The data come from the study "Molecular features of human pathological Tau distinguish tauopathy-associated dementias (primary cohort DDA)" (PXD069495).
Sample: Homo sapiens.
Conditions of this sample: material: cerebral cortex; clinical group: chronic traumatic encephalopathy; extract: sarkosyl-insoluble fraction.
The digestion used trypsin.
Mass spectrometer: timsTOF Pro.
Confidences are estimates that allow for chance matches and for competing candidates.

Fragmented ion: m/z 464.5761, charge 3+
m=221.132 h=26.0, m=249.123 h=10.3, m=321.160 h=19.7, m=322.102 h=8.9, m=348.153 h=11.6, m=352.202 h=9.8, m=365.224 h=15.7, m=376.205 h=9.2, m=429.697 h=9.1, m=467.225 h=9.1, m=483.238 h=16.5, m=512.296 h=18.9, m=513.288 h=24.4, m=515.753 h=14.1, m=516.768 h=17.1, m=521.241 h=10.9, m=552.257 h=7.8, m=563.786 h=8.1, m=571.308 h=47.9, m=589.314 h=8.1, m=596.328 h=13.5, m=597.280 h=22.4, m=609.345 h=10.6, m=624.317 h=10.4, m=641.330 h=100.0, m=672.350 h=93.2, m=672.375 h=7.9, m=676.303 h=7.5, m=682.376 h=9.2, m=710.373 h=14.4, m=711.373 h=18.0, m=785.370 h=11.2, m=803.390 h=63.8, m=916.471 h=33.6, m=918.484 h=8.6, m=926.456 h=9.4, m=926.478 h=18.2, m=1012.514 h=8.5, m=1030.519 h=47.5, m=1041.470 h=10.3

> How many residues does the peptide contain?
11 residues in total.

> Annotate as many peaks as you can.
221.132 is a2+, 249.123 is b2+, 321.160 is y2+, 483.238 is int(LMTH), 563.786 is y9-NH3++, 571.308 is y4+, 672.350 is y5+, 803.390 is y6+, 916.471 is y7+, 1012.514 is y8-H2O+, 1030.519 is y8+

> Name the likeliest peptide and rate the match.
TFINLMTHIC[+71.0371]K
ID confidence: 99%